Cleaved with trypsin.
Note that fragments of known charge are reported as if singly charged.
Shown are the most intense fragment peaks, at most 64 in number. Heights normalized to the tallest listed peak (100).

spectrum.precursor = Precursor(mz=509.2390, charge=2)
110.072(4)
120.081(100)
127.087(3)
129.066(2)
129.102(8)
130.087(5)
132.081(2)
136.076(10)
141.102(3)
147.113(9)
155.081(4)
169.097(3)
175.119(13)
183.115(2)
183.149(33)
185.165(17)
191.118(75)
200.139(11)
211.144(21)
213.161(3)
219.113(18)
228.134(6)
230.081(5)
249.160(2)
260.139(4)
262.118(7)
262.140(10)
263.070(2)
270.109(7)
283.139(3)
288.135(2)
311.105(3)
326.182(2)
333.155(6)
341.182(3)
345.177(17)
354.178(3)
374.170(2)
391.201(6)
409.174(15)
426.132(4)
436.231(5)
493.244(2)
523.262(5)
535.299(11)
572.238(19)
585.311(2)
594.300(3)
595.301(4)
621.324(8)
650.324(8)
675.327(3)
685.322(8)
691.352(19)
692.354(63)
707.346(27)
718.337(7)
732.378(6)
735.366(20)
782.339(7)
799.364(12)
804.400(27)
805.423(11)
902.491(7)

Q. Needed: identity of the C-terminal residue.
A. Lysine, symbol K.

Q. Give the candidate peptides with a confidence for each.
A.
1) AFNLYM[+15.9949]DK 99%

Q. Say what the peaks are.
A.
147.113 → y1
262.140 → y2
409.174 → y3
572.238 → y4
685.322 → y5
799.364 → y6
219.113 → b2
333.155 → b3
129.102 → y1-H2O
130.087 → y1-NH3
345.177 → y3-CH4SO
621.324 → y5-CH4SO
735.366 → y6-CH4SO
782.339 → y6-NH3
191.118 → a2
391.201 → int NLY
426.132 → int YM[+15.9949]D
120.081 → imm(F)
136.076 → imm(Y)

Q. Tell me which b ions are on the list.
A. b2 and b3.

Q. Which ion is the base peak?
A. It is imm(F) at m/z 120.081: the immonium ion of phenylalanine.